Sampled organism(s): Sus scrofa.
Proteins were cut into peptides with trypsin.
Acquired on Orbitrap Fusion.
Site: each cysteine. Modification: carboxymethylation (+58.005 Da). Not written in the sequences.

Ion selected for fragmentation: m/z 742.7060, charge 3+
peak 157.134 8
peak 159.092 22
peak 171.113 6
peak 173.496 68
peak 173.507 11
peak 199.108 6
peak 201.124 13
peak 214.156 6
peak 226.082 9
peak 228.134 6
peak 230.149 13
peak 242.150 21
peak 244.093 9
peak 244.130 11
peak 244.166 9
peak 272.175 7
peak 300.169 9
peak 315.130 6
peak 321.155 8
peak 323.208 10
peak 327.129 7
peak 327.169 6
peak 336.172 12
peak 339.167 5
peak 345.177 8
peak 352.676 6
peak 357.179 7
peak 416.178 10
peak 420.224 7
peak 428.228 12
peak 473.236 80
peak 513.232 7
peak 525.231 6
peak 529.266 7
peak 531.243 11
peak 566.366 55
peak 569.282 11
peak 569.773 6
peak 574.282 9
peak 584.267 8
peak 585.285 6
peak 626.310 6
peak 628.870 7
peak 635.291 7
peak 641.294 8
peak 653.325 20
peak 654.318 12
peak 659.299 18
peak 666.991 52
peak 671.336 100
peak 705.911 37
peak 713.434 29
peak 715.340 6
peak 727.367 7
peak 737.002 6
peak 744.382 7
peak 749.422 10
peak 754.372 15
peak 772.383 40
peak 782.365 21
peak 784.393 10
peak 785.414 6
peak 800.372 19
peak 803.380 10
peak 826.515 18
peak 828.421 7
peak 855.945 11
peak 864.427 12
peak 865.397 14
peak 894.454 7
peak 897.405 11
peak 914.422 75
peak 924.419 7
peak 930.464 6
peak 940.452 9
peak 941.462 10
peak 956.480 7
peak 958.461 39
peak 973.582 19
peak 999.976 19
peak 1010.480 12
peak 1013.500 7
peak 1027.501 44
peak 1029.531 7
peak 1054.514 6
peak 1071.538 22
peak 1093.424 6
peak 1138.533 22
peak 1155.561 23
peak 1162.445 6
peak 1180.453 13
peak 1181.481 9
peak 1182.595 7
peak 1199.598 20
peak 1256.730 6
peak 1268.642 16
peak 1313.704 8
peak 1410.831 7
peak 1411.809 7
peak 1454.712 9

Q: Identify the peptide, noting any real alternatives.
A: SGVTGEQIWLQINEPTPNDK
Assignment confidence: almost certain

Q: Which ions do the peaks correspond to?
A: 159.092 is imm W; 171.113 is int. PT-CO; 199.108 is int. PT; 201.124 is int. VT; 214.156 is int. QI-CO; 226.082 is int. NE-H2O; 228.134 is int. IN; 242.150 is int. QI; 244.093 is int. NE; 244.130 is b3+; 272.175 is int. IW-CO; 300.169 is int. IW; 315.130 is int. GEQ; 327.129 is int. PND; 327.169 is b4-H2O+; 336.172 is y6++; 339.167 is int. INE-H2O; 345.177 is b4+; 357.179 is int. INE; 416.178 is int. TGEQ; 428.228 is int. QIW; 473.236 is y4+; 513.232 is b6-H2O+; 525.231 is int. PTPND; 531.243 is b6+; 569.282 is y10-H2O++; 569.773 is y10-NH3++; 574.282 is y5+; 626.310 is y11-NH3++; 641.294 is b7-H2O+; 653.325 is y6-H2O+; 654.318 is y6-NH3+; 659.299 is b7+; 671.336 is y6+; 744.382 is a8+; 754.372 is b8-H2O+; 772.383 is b8+; 782.365 is y7-H2O+; 800.372 is y7+; 897.405 is y8-NH3+; 914.422 is y8+; 930.464 is a9+; 940.452 is b9-H2O+; 941.462 is y16++; 958.461 is b9+; 1010.480 is y9-NH3+; 1027.501 is y9+; 1054.514 is b10-NH3+; 1071.538 is b10+; 1138.533 is y10-NH3+; 1155.561 is y10+; 1182.595 is b11-NH3+; 1199.598 is b11+; 1268.642 is y11+; 1454.712 is y12+

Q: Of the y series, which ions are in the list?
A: y4, y5, y6, y7, y8, y9, y10, y11, y12 and y16.

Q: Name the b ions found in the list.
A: b3, b4, b6, b7, b8, b9, b10 and b11.

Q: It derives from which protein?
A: Myomesin-1 (MYOM1, A0A480KXA1), residues 1475 to 1494 (shared; other genes: 4).

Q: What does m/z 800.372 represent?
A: The m/z 800.372 peak is y7+, meaning the last 7 residues (EPTPNDK), charge 1+.